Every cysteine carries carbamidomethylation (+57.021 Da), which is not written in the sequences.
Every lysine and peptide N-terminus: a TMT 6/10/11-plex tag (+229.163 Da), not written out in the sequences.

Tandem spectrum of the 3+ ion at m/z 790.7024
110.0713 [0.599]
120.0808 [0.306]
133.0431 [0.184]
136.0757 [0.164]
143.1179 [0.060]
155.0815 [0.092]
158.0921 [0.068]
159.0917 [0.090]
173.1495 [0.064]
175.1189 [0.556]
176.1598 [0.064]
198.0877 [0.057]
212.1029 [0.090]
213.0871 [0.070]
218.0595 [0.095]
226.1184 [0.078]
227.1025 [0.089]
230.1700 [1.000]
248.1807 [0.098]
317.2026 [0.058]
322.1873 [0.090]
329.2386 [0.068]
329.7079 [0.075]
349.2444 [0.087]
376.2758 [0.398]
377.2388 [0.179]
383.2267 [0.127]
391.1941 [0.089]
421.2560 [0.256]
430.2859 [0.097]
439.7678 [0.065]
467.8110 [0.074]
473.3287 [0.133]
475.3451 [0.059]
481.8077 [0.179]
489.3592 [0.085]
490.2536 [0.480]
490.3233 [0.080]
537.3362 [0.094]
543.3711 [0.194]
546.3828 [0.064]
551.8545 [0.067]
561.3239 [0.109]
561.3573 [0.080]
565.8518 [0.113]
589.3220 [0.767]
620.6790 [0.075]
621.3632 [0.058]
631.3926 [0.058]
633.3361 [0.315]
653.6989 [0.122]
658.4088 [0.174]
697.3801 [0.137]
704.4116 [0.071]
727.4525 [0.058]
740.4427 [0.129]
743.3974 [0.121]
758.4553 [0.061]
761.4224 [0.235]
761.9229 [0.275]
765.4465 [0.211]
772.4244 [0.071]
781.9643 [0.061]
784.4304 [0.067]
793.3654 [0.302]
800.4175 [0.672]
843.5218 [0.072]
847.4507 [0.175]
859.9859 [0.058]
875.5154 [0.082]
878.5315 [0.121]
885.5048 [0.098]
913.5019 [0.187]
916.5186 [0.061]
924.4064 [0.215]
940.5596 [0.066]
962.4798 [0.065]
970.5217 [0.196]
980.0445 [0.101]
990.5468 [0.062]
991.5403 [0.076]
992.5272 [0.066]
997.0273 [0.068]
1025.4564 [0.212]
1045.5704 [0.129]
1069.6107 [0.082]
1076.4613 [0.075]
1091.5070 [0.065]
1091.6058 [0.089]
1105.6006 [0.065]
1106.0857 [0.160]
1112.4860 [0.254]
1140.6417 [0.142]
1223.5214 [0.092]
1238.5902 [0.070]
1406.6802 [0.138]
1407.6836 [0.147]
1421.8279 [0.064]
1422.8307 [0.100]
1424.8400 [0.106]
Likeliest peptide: MEVPGGIGCQSTMCPDVFR 99%
Chemical formula: C96[13C]4H161N26[15N]O31S4
Theoretical neutral mass: 2369.0839 Da
Matched intensity: 44%
Cleavages seen: 14 of 18
Protein's organism: Mus musculus
Order not fixed by the main ion series: M1-E2, P4-G5, C9-Q10, P15-D16
What each peak is: 230.1700 = tag ion, 589.3220 = b3, 800.4175 = b6, 175.1189 = y1, 490.2536 = b2, 633.3361 = y5, 120.0808 = immonium F, 793.3654 = y6, 421.2560 = y3, 1112.4860 = y9, 924.4064 = y7, 1025.4564 = y8, 970.5217 = b8, 913.5019 = b7, 133.0431 = immonium C(cam), 743.3974 = b5, 561.3239 = a3, 885.5048 = a7, 1223.5214 = y10-NH3, 322.1873 = y2, 212.1029 = PGG internal, 772.4244 = a6, 158.0921 = y1-NH3
Probable second peptide in the scan: GIHVEIPGAQAESLGPLQVAR [z=3] - 537.3362 = b3, 740.4427 = y7, 765.4465 = b5, 878.5315 = b6, 940.5596 = y9, 1140.6417 = y11

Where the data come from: The biological material was derived from Mus musculus. The sample: strain: C57BL/6N; sex: male and female mixed in TMT set. The protease used was trypsin. MS instrument: Orbitrap Exploris 240 | fragmentation: HCD.